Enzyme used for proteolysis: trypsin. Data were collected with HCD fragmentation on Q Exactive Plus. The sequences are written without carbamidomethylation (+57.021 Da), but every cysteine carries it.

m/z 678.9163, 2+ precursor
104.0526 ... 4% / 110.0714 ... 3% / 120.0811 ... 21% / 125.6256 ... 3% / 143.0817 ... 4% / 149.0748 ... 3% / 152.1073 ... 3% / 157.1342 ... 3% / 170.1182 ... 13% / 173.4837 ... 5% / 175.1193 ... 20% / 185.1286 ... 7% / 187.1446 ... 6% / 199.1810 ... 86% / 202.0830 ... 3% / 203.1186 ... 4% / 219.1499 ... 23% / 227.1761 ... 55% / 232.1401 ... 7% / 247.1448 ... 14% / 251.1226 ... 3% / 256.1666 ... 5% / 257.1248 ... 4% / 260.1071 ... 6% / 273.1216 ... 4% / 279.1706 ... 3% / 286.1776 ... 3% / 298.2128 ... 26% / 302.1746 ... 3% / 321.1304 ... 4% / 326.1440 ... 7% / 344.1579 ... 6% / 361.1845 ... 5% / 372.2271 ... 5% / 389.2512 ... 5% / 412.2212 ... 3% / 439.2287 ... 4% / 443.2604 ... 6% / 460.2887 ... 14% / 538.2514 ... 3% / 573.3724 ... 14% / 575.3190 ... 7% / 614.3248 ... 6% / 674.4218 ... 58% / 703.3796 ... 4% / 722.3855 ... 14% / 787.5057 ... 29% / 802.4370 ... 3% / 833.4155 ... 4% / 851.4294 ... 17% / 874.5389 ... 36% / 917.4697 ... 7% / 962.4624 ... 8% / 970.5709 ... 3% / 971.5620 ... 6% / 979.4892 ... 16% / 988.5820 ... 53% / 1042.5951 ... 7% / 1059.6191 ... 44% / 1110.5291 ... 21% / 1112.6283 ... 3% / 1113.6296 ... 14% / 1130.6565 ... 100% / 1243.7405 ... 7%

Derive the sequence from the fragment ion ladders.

Converting the precursor at m/z 678.9163 (2+) to neutral mass gives 1355.818 Da.

y series read C-terminus first; origin at water plus a proton (19.018):
y1 175.1193: +156.1015 = R
y ion 389.2512: +214.1319 = a gap consistent with L/I + T
y ion 460.2887: +71.0375 = A
y ion 573.3724: +113.0837 = L/I
y ion 674.4218: +101.0494 = T
y ion 787.5057: +113.0839 = L/I
y ion 874.5389: +87.0332 = S
y ion 988.5820: +114.0431 = N
y ion 1059.6191: +71.0371 = A
y ion 1130.6565: +71.0374 = A
y ion 1243.7405: +113.0840 = L/I
From the last y ion up to MH+: 113.08 = L/I

Reading the b ions from the N-terminus, with a proton (1.007) as the start:
b2 227.1761: +226.1688 = maybe L/I + L/I
b3 298.2128: +71.0367 = A

Putting the steps together: LLAANSLTLA[214.1319 Da]R. This is not a full sequence. L is written for L/I.

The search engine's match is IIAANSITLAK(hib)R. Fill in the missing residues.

Gap 214.1319 -> K(hib) (214.132)
Calculated mass 1355.814 Da; observed 1355.818 Da.

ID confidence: high, 90%
Peak identities:
ion	m/z
internal AA	143.0817
internal IA-28	157.1342
y1	175.1193
internal IA	185.1286
a2	199.1810
internal NS	202.0830
b2	227.1761
internal IAA	256.1666
internal AAN	257.1248
internal ANS	273.1216
internal AK(hib)	286.1776
b3	298.2128
internal SIT	302.1746
internal AANS	344.1579
y2-17	372.2271
y2	389.2512
y3-17	443.2604
y3	460.2887
y4	573.3724
y5	674.4218
y6	787.5057
y7	874.5389
y8-18	970.5709
y8-17	971.5620
y8	988.5820
y9-17	1042.5951
y9	1059.6191
y10-17	1113.6296
y10	1130.6565
y11	1243.7405